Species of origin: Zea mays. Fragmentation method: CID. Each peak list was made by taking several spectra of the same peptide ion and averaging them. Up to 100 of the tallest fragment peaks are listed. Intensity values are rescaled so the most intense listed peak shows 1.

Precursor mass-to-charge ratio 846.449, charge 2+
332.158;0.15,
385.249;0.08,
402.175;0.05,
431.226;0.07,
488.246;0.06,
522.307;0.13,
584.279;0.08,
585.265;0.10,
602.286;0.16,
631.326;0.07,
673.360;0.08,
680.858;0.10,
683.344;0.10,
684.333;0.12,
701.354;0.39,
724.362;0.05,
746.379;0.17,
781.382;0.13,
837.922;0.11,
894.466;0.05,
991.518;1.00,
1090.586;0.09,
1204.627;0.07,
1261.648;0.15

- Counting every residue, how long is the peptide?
  Number of residues: 16.

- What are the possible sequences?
  TVMVGNVPLGSDHPIR, 99%

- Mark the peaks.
  385.249 = y3, 522.307 = y4, 724.362 = y6, 781.382 = y7, 894.466 = y8, 991.518 = y9, 1090.586 = y10, 1204.627 = y11, 1261.648 = y12, 631.326 = y12²⁺, 680.858 = y13²⁺, 746.379 = y14²⁺, 332.158 = b3, 431.226 = b4, 488.246 = b5, 602.286 = b6, 701.354 = b7, 584.279 = b6-H2O, 585.265 = b6-NH3, 683.344 = b7-H2O, 684.333 = b7-NH3, 673.360 = a7, 837.922 = parent-NH3²⁺, 402.175 = int. MVGN

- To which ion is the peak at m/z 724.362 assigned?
  The signal at m/z 724.362 corresponds to y6, namely the last 6 residues (SDHPIR), charge 1+.

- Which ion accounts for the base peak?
  Peak at m/z 991.518, assigned y9: the last 9 residues (PLGSDHPIR), charge 1+.

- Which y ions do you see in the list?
  y3, y4, y6, y7, y8, y9, y10, y11, y12, y13 and y14.

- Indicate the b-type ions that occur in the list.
  b3, b4, b5, b6 and b7.